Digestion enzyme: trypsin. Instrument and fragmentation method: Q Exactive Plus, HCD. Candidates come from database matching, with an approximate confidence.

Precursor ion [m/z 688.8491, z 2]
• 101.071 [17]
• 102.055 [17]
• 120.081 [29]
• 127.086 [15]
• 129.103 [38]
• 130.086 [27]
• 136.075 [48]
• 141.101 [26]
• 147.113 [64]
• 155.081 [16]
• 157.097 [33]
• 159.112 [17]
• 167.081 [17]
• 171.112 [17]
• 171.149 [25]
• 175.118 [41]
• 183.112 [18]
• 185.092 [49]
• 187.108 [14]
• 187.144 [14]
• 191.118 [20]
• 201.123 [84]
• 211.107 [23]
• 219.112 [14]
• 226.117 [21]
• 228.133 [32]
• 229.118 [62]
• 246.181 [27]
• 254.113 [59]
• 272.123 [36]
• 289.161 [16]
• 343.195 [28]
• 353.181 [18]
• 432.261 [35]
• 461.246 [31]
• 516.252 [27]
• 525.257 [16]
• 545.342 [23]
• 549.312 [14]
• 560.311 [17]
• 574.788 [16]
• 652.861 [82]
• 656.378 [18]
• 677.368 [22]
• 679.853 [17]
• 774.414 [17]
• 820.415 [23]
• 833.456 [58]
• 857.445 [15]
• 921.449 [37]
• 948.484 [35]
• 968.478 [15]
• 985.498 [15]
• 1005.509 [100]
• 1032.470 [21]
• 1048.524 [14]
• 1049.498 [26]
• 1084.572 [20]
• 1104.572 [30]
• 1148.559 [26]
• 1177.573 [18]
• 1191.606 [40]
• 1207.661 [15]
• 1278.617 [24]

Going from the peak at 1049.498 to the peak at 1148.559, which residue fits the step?
They sit 99.061 apart, and that matches valine (V) (residue mass 99.068).

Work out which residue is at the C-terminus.
K (lysine).

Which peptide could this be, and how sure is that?
EVVQM[+15.9949]NDLWVK (confident, 99%)

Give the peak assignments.
y1 at 147.113, y2 at 246.181, y3 at 432.261, y4 at 545.342, y6 at 774.414, y7 at 921.449, y8 at 1049.498, y8^2 at 525.257, y9 at 1148.559, y9^2 at 574.788, b2 at 229.118, y1-H2O at 129.103, y1-NH3 at 130.086, y7-CH4SO at 857.445, y8-NH3 at 1032.470, y8-H2O^2 at 516.252, y9-CH4SO at 1084.572, b2-H2O at 211.107, a1 at 102.055, a2 at 201.123, Imm-Q at 101.071

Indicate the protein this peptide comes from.
threonine synthase (AXG93_4031s1270, A0A176WG16), residues 219 to 229 (not unique: other genes encoding it, 1).

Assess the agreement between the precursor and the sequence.
Computed m/z 688.8476, giving +2.2 ppm error.

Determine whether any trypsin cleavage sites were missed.
No missed sites.